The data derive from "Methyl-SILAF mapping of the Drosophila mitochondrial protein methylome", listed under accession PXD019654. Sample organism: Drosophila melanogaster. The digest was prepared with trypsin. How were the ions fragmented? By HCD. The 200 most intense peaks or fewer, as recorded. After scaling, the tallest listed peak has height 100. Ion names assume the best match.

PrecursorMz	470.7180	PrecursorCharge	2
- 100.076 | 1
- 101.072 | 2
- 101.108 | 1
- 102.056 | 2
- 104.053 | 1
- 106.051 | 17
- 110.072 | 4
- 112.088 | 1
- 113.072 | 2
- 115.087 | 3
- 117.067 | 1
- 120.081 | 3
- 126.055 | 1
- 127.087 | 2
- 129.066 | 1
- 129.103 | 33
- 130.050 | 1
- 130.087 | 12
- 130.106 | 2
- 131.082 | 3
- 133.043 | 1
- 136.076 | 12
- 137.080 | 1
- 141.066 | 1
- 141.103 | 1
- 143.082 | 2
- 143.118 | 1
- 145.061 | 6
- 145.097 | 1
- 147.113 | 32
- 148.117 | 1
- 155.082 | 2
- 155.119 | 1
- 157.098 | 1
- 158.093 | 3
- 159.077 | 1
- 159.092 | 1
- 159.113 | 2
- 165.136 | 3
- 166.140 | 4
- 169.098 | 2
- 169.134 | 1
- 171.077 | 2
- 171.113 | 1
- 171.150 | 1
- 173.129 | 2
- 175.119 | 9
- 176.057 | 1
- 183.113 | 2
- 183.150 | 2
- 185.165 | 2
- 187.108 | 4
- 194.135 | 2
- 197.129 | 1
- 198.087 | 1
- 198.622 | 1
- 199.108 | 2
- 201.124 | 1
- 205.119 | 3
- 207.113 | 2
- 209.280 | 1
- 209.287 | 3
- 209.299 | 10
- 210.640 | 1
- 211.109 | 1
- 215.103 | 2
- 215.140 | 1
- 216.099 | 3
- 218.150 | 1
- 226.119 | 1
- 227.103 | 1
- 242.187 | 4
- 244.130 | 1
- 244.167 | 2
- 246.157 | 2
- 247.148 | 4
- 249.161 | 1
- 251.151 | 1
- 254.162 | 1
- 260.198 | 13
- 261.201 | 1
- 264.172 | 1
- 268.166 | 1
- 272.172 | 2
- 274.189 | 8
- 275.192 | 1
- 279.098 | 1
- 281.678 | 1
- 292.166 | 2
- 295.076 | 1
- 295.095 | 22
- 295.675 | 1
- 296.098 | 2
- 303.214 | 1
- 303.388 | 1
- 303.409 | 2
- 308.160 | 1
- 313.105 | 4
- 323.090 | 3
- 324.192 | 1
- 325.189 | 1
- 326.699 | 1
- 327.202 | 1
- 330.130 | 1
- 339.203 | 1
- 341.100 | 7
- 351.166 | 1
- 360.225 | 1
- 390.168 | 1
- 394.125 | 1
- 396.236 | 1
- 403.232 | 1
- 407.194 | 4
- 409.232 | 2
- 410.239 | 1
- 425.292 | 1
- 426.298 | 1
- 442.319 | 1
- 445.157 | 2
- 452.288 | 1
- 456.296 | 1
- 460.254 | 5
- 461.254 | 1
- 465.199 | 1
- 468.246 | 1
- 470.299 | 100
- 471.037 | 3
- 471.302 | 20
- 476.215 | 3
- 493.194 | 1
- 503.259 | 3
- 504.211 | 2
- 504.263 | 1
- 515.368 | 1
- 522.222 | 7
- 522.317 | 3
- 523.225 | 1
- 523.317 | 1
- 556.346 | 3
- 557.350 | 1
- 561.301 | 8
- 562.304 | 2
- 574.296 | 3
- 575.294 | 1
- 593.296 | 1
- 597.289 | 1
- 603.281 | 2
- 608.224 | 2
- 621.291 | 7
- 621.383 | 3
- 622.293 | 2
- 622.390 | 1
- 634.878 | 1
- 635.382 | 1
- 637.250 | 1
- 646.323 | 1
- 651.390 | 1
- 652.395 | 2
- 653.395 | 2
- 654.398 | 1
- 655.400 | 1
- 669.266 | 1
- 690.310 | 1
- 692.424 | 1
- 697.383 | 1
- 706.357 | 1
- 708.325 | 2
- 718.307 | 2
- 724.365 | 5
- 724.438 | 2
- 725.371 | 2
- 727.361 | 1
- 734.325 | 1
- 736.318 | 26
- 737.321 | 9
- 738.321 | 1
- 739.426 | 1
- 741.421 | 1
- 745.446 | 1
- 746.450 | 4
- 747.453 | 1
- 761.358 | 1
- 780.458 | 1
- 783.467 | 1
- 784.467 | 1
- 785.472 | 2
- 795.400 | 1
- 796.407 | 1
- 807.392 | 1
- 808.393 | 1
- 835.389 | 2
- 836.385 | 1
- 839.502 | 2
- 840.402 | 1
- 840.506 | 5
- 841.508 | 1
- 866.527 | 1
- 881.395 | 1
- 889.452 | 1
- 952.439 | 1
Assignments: 106.05 y1+; 205.12 y2+; 292.17 b2+; 407.19 b3+; 522.22 b4+; 621.29 b5+; 736.32 b6+; 835.39 b7+; 187.11 y2-H2O+; 390.17 b3-NH3+; 504.21 b4-H2O+; 603.28 b5-H2O+; 718.31 b6-H2O+; 101.11 a1+; 264.17 a2+; 593.30 a5+; 708.33 a6+; 807.39 a7+; 330.13 internal DDV; 394.13 internal YDD; 445.16 internal DDVD; 493.19 internal YDDV; 136.08 immonium Y; 137.08 immonium Y M+1; 523.23 b4+ M+1; 622.29 b5+ M+1; 737.32 b6+ M+1; 738.32 b6+ M+2; 808.39 a7+ M+1; 836.39 b7+ M+1
Assignment: KYDDVDVS
How sure: almost certain, 99%
Mods: none; Calculated mass: 939.4185 Da; Error: +3.1 ppm; Backbone bonds with an ion: 6 of 7; Measured neutral mass: 939.421 Da; Specificity: one end was not made by the enzyme; Residues the ladder does not order: K1-Y2